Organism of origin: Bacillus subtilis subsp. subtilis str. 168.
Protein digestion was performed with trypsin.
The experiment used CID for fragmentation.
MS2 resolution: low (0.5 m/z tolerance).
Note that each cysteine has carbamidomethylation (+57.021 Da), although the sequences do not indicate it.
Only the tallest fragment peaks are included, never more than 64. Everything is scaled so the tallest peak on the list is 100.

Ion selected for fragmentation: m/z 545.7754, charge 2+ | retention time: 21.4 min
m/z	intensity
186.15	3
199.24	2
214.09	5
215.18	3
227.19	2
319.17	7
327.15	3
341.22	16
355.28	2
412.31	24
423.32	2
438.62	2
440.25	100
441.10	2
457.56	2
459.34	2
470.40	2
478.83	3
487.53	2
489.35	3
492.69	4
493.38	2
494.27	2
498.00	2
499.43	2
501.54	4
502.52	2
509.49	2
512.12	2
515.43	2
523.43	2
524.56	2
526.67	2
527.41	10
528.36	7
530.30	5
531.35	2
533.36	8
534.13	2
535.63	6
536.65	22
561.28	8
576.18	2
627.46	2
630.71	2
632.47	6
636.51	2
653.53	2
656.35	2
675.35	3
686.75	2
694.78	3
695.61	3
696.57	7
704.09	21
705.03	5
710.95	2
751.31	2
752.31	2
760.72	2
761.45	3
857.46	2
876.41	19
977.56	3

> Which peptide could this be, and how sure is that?
LTDEAPMVSK (prob. 99%)

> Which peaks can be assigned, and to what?
b2 at 215.18, b4 at 459.34, y9++ at 489.35, b5 at 530.30, b5 iso1 at 531.35, prec-H2O++ at 536.65, y5 at 561.28, y6 at 632.47, y7 at 761.45, y8 at 876.41, y9 at 977.56

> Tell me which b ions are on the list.
b2, b4 and b5.

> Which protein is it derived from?
DEAD-box ATP-dependent RNA helicase CshA (cshA, P96614), residues 434 to 443.